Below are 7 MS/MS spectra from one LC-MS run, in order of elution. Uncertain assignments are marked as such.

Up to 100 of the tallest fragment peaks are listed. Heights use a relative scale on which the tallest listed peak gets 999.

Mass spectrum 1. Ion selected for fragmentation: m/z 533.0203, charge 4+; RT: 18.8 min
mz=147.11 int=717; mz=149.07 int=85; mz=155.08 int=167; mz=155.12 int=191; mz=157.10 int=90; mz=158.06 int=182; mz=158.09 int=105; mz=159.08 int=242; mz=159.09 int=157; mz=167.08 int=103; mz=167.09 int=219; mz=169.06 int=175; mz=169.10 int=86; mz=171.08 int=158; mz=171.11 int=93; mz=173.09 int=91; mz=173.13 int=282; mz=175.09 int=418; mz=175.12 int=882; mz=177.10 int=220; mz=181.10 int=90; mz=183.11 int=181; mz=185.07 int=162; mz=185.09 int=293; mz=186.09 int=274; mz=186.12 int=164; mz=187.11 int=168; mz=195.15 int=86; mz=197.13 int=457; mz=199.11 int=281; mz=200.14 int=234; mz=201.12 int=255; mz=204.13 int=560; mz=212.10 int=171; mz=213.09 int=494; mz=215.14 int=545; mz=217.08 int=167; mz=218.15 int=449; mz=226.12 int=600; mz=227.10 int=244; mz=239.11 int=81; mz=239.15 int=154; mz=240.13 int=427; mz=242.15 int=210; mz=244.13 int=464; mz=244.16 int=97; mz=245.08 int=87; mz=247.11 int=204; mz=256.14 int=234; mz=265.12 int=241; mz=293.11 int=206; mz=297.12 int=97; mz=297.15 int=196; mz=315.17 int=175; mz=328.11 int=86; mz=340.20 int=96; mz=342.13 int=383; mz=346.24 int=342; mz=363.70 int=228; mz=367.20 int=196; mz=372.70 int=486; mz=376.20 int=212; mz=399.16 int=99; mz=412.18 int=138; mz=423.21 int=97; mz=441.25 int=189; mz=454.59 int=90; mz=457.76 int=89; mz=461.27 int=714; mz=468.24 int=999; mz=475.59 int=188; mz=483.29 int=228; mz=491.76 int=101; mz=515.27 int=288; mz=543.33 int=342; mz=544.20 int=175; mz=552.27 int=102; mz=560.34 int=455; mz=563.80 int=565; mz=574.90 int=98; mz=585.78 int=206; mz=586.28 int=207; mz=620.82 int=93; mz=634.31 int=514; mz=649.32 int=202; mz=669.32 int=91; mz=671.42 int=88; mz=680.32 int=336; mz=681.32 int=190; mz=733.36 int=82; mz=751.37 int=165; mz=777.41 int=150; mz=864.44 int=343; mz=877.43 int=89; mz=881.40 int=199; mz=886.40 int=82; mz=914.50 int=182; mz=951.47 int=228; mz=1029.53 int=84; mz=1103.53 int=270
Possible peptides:
#1 EYLQGQIGNPDGADKPNKK(cam) (20%)
#2 EYLQGQIGNPDGADKPNK(cam)K (15%)
Precursor neutral mass: 2128.052 Da
Fragment assignments under the best match:
- y10 2+, 563.80
- y1, 204.13
- y4, 543.33
- y9 2+, 515.27
- a2, 265.12
- y10 3+, 376.20
- b2, 293.11
- y12 2+, 649.32
- y8, 914.50
- y1-NH3, 187.11
- y1-H2O, 186.12
- y11 2+, 620.82
- y8 2+, 457.76
- y5, 671.42
- y9, 1029.53

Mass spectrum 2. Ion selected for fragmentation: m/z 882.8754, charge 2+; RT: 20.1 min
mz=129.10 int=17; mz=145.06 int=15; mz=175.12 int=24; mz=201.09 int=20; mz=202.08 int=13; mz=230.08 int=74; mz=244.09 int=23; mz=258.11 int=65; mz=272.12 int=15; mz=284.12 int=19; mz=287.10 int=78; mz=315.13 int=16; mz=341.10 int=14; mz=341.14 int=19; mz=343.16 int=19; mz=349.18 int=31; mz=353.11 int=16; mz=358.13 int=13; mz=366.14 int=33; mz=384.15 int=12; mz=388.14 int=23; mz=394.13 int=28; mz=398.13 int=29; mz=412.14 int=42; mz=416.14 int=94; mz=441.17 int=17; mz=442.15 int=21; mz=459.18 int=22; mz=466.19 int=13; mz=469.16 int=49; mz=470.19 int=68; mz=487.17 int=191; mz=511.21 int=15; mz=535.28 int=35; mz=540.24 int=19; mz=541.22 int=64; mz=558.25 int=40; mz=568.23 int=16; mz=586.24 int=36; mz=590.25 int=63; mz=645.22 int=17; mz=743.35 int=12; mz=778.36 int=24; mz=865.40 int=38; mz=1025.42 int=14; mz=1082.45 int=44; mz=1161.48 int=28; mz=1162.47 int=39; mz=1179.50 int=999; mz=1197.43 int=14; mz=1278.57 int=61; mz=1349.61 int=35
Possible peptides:
#1 D(cam)GGEAVPGC(cam)SGGESVSSR (40%)
#2 (cam)-DGGEAVPGC(cam)SGGESVSSR (25%)
Precursor neutral mass: 1763.736 Da
Fragment assignments under the best match:
- y12, 1179.50
- b5, 487.17
- b4, 416.14
- b3, 287.10
- b2, 230.08
- GEA internal, 258.11
- y12 2+, 590.25
- y13, 1278.57
- b5-H2O, 469.16
- y11, 1082.45
- a6, 558.25
- y12-NH3, 1162.47
- y9, 865.40
- b6, 586.24
- y5, 535.28
- y14, 1349.61
- y3, 349.18
- b4-H2O, 398.13
- y12-H2O, 1161.48
- y1, 175.12
- y8, 778.36
- a4, 388.14
- GGE internal, 244.09
- a5, 459.18
- EA internal, 201.09
- b6-H2O, 568.23
- a1, 145.06
- y10, 1025.42
- a2, 202.08

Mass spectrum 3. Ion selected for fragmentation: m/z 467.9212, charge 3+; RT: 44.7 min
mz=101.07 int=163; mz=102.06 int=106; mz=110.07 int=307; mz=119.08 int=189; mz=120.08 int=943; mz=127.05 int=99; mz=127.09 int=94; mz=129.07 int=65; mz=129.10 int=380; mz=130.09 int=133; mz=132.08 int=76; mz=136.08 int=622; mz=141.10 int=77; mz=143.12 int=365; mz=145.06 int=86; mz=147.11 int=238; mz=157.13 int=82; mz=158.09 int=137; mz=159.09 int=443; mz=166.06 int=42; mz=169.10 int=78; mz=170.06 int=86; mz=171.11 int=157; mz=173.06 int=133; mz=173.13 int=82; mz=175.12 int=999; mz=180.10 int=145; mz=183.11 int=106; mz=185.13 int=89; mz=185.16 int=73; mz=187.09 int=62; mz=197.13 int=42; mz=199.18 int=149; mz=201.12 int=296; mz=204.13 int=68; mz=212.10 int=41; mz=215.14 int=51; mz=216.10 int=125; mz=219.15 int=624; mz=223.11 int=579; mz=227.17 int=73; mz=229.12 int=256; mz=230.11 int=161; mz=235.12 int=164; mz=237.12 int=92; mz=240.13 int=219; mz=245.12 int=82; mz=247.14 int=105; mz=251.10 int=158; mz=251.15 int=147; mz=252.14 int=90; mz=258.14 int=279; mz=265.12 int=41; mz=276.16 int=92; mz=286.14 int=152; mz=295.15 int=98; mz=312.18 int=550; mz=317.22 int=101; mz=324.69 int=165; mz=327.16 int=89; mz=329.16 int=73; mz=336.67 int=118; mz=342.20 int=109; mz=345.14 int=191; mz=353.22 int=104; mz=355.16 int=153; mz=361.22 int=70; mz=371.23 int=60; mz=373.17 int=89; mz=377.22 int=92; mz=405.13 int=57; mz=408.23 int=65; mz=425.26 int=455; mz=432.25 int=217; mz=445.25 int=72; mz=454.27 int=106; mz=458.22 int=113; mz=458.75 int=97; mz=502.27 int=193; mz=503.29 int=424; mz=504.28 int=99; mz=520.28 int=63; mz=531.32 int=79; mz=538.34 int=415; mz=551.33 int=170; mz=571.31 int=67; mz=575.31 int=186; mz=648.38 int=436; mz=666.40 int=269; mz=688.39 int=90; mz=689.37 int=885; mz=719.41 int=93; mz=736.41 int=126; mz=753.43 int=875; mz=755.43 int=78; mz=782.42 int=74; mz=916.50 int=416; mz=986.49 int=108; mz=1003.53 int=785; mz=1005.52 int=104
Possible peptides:
#1 LGGIPM(ox)GAIAVETR selected as M+1 (35%)
Precursor neutral mass: 1400.742 Da (M+1 peak)
Fragment assignments:
- y1, 175.12
- a2, 143.12
- y5, 575.31
- b2, 171.11
- y1-NH3, 158.09
- E immonium, 102.06
- y4, 504.28
- y2, 276.16
- y6, 688.39

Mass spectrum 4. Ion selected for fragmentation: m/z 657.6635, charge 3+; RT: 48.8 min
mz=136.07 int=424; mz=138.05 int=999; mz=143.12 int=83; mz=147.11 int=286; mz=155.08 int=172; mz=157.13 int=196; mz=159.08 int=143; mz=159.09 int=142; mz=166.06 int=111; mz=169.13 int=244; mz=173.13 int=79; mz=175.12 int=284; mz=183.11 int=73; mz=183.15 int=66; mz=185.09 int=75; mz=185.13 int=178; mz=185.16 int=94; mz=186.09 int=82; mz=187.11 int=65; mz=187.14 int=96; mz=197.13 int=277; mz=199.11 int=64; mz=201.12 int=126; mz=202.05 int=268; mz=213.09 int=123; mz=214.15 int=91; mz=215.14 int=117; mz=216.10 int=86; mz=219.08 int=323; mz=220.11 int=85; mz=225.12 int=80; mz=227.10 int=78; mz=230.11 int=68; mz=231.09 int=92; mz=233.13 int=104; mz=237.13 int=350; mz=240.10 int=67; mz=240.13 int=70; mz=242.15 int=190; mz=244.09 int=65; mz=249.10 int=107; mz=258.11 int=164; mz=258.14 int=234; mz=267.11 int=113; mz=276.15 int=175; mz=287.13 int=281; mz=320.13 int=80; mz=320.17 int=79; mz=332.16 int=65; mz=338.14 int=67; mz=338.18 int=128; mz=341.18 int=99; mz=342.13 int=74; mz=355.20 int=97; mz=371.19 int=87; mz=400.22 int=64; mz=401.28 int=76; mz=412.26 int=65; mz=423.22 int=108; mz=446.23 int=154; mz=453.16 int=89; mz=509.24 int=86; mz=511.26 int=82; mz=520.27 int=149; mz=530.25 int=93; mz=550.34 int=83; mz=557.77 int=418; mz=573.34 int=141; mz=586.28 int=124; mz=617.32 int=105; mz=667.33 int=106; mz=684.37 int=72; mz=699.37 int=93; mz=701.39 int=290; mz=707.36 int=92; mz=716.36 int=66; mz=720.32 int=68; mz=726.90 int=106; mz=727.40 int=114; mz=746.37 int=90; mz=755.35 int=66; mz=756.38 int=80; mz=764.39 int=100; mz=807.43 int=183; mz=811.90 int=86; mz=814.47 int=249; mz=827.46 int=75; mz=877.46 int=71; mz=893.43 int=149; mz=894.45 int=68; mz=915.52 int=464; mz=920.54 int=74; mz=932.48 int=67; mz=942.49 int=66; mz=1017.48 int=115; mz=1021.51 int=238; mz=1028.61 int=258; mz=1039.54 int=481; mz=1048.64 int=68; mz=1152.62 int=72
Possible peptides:
#1 AM(ox)LQETELPDKLYFEK (99%)
Calculated mass: 1969.9707 Da; Precursor neutral mass: 1969.969 Da; Order taken from the database: A1-M2, E5-E7
Fragment assignments:
- y8, 1039.54
- Y immonium, 136.07
- b2, 219.08
- y1, 147.11
- y2-H2O, 258.14
- y2, 276.15
- b2-CH4SO, 155.08
- y8 2+, 520.27
- y4, 586.28
- y3, 423.22
- PDKLY internal, 617.32
- PDKLYF internal, 764.39
- y5-H2O 2+, 341.18
- y5, 699.37
- LQE internal, 371.19
- y13-NH3 2+, 811.90
- y8-H2O 2+, 511.26
- y12 2+, 756.38
- y6, 827.46
- y9, 1152.62
- b7-CH4SO, 755.35
- y7, 942.49
- b3, 332.16

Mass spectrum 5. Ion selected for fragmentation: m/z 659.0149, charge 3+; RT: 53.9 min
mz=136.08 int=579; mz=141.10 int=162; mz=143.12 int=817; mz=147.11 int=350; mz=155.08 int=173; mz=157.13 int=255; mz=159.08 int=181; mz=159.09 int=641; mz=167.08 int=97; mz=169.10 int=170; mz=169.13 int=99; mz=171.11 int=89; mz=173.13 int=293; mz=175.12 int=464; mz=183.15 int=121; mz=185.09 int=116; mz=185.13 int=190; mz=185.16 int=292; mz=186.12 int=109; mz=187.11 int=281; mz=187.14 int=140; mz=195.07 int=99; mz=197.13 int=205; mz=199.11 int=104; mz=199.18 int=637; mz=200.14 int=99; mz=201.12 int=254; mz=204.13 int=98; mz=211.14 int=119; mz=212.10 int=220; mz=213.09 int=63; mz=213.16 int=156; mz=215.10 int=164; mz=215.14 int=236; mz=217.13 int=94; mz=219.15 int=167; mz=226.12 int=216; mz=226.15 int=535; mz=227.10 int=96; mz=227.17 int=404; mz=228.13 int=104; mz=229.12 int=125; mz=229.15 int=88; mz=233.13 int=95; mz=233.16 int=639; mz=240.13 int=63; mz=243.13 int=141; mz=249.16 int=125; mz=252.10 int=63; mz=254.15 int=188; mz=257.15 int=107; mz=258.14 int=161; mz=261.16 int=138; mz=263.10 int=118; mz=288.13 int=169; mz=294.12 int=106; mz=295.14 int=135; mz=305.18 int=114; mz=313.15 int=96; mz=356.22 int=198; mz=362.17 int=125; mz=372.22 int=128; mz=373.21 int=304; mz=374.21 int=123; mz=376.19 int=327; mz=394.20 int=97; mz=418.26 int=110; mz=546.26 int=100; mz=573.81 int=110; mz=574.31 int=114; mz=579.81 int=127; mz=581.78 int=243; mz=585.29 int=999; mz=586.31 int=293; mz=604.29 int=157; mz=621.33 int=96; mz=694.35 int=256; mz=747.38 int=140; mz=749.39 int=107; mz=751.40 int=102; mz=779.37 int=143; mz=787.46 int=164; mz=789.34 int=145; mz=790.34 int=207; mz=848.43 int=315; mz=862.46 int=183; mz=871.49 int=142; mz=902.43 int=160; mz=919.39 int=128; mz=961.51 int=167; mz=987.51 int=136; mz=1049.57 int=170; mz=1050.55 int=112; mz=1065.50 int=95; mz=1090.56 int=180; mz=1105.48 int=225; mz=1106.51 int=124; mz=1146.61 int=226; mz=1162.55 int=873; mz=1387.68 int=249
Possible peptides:
#1 LFDVLPKPYLNEE(cam)QGR (70%)
Precursor neutral mass: 1974.023 Da
Fragment assignments:
- y9, 1162.55
- a2, 233.16
- Y immonium, 136.08
- y1, 175.12
- b3, 376.19
- y11 2+, 694.35
- y11, 1387.68
- y9 2+, 581.78
- y7, 902.43
- y6, 789.34
- b2, 261.16
- FDV internal, 362.17
- PYL internal, 374.21
- y4, 546.26
- y8, 1065.50

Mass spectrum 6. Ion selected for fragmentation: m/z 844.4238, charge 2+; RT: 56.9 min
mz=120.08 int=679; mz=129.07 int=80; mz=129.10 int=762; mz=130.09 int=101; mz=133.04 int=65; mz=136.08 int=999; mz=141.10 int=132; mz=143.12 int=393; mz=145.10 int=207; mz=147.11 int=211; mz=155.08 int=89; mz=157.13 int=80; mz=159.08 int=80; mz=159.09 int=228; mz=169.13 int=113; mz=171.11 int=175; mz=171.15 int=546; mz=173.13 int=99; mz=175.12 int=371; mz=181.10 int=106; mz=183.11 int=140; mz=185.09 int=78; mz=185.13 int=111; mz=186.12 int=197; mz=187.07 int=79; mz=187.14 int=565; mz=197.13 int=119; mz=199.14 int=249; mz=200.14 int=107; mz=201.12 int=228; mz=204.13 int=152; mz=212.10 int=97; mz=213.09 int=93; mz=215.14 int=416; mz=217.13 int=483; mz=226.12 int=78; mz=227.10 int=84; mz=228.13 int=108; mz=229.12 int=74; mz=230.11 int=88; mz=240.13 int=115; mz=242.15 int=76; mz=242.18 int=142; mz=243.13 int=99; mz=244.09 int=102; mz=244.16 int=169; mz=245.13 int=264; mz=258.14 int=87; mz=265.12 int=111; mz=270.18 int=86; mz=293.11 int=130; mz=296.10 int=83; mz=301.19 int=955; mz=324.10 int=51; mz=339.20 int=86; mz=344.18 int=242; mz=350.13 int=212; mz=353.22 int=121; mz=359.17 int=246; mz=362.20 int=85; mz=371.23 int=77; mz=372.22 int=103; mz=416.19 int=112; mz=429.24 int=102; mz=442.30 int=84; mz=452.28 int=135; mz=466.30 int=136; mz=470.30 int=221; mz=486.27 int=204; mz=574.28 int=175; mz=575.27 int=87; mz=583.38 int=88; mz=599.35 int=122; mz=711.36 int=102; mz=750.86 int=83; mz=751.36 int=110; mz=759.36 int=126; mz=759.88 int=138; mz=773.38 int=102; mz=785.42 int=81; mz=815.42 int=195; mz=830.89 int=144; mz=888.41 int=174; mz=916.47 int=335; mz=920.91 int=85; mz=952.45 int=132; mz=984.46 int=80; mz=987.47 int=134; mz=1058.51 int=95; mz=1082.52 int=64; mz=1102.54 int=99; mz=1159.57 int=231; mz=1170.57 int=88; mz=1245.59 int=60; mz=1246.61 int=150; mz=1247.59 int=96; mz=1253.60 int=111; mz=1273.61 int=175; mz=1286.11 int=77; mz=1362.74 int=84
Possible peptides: none found
Precursor neutral mass: 1686.833 Da

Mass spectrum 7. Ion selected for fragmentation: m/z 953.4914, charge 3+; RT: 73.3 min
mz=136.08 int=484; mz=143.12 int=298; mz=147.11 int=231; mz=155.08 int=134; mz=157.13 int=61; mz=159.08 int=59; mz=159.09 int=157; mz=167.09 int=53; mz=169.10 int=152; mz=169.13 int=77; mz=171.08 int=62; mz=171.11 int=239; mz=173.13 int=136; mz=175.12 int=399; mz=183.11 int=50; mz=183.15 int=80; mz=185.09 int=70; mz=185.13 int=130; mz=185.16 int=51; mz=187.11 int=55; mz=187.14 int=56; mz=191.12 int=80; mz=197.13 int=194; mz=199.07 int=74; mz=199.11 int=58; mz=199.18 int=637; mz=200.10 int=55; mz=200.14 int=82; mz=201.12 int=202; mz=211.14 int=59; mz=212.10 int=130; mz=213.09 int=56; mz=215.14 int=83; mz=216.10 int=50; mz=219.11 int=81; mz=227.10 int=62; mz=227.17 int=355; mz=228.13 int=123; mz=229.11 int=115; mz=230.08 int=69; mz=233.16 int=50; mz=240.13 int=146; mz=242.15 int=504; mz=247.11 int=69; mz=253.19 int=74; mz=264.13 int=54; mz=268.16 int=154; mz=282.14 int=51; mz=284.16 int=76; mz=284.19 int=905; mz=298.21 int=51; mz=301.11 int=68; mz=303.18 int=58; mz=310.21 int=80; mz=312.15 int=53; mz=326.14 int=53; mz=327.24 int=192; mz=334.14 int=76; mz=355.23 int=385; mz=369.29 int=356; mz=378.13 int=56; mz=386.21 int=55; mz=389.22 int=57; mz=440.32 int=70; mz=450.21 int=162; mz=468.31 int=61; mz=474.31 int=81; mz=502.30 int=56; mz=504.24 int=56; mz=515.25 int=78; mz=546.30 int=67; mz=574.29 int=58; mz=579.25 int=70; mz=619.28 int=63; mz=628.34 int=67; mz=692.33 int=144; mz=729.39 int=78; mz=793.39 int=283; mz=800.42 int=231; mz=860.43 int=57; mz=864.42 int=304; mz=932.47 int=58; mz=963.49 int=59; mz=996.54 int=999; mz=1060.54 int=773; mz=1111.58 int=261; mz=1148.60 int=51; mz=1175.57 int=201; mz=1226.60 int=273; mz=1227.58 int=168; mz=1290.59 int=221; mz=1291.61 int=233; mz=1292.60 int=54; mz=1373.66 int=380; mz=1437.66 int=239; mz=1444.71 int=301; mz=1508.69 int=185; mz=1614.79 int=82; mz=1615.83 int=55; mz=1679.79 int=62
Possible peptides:
#1 YTVTAMKRLIGLAFDDPVATLEM(ox)QR selected as M+3 (90%)
Calculated mass: 2854.4721 Da; Precursor neutral mass: 2857.452 Da (M+3 peak); Order taken from the database: Y1-L12
Fragment assignments:
- b18 2+, 996.54
- LIG internal, 284.19
- y9, 1060.54
- GLA internal, 242.15
- Y immonium, 136.08
- y1, 175.12
- IGLA internal, 355.23
- y12-CH4SO, 1373.66
- y7, 864.42
- y6, 793.39
- y10-CH4SO, 1111.58
- y12, 1437.66
- y7-CH4SO, 800.42
- y11, 1290.59
- y10, 1175.57
- y13, 1508.69
- y3, 450.21
- PVA internal, 268.16
- y5, 692.33
- y6-CH4SO, 729.39
- y4-CH4SO, 515.25
- AFD internal, 334.14
- y4, 579.25
- b2-H2O, 247.11
- y5-CH4SO, 628.34
- y8, 963.49
- y2, 303.18
- GLAF internal, 389.22
- FDD internal, 378.13
- DPV internal, 312.15

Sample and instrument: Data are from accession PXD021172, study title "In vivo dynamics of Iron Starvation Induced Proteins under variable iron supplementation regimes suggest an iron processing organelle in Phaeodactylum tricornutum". Sample organism: Phaeodactylum tricornutum. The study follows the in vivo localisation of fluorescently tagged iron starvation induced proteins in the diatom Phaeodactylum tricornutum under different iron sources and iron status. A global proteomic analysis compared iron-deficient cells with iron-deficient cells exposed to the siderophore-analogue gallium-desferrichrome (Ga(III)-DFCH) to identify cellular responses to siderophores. Experimental condition: material: cells. enzyme=trypsin. Measurements were performed with Q Exactive Plus as the instrument.